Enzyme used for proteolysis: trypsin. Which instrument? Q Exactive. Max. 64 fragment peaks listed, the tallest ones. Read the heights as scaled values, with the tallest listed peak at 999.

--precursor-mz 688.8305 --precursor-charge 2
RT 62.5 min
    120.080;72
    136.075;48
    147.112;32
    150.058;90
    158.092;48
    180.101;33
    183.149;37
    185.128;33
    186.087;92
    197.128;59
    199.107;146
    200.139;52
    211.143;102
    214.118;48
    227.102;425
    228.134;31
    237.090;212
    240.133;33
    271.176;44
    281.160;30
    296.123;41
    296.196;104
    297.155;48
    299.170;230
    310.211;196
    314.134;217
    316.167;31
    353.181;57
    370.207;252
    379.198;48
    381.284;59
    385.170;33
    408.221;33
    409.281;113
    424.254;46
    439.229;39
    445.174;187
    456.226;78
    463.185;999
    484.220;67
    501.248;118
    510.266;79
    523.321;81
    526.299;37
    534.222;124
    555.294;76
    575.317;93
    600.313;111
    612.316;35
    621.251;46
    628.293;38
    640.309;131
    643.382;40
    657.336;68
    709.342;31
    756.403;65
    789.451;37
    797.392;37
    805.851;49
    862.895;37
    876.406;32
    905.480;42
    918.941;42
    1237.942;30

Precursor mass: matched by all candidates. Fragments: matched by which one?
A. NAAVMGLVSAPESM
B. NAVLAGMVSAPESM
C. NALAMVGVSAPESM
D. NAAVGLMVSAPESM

Answer: C
b and y ions with a match: 8 for A, 9 for B, 13 for C and 9 for D.

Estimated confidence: high
Fragment assignments:
m/z 463.185: y4
m/z 227.102: int PE
m/z 370.207: b4
m/z 299.170: b3
m/z 314.134: int PES
m/z 237.090: y2
m/z 445.174: y4-H2O
m/z 199.107: int PE-CO
m/z 640.309: b7-NH3
m/z 534.222: y5
m/z 501.248: b5
m/z 600.313: b6
m/z 186.087: b2
m/z 150.058: y1
m/z 657.336: b7
m/z 484.220: b5-NH3
m/z 756.403: b8
m/z 353.181: b4-NH3
m/z 158.092: a2
m/z 621.251: y6
m/z 271.176: a3
m/z 296.123: int PES-H2O
m/z 185.128: int AL
m/z 385.170: int SAPE
m/z 876.406: y9
m/z 316.167: int LAM
m/z 281.160: b3-H2O